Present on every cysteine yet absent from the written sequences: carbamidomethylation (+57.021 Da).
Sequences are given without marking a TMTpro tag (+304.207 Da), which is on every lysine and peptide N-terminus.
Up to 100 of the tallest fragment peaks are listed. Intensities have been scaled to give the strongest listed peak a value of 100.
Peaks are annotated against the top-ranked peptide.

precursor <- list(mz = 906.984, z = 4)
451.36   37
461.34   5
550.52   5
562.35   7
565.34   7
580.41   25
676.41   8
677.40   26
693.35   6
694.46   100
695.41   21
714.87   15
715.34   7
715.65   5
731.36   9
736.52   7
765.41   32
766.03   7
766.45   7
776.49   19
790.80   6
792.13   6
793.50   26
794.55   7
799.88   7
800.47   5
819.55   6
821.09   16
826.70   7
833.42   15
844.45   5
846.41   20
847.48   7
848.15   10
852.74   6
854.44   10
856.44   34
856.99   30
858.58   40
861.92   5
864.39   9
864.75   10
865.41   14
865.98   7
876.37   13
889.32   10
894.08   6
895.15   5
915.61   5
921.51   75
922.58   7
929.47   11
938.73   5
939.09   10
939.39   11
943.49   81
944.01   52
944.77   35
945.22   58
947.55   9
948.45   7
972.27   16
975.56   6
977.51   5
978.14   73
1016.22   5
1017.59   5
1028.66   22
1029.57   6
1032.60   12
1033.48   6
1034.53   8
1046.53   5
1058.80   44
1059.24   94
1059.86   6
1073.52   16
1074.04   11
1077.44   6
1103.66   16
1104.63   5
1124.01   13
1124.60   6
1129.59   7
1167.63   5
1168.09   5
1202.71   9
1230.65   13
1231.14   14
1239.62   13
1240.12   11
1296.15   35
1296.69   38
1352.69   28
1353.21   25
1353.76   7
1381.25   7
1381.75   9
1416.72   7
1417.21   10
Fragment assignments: 451.36 = y1 +K; 580.41 = y2 +E; 694.46 = y3 +N; 793.50 = y4 +V; 921.51 = y6 +GA; 461.34 = y6^2; 929.47 = b6; 1028.66 = b7 +V; 1129.59 = b8 +T; 765.41 = b12^2; 865.41 = b14^2 +SI; 943.49 = b15^2 +R; 1073.52 = b17^2 +PY; 1124.01 = b18^2 +T; 1167.63 = b19^2 +S; 1239.62 = b21^2 +GS; 1296.15 = b22^2 +L; 1352.69 = b23^2 +I; 1381.25 = b24^2 +G; 1417.21 = b25^2 +A; 562.35 = y2-H2O; 676.41 = y3-H2O; 677.40 = y3-NH3; 776.49 = y4-NH3; 1017.59 = y7-NH3; 856.44 = b14-H2O^2; 1230.65 = b21-H2O^2; 695.41 = y3+i; 794.55 = y4+i; 922.58 = y6+i; 1029.57 = b7+i
Best hit: AFADGYVTGNQTSIRPYTSGSLIGAVNEK
Match confidence: 0.99
Modified residues: only the fixed ones; Molecular formula: C148[13C]14H256N38[15N]4O51; Calculated mass: 3623.9081 Da; Cleavages seen: 17 of 28; From protein: Ferric hydroxamate ABC transporter, periplasmic substrate binding protein FhuD (KY5_0692c, A0A291Q1U5); Precursor neutral mass: 3623.907 Da; Termini: one end was not made by the enzyme

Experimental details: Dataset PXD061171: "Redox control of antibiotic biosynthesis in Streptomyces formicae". Sample from Streptomyces formicae. Recorded for this sample: material: whole-cell biomass; medium: SFM agar; time: 5 days growth. The proteins were cleaved with trypsin. These are CID spectra acquired on Orbitrap Eclipse. Low-resolution MS/MS; allow 0.5 m/z on fragment masses.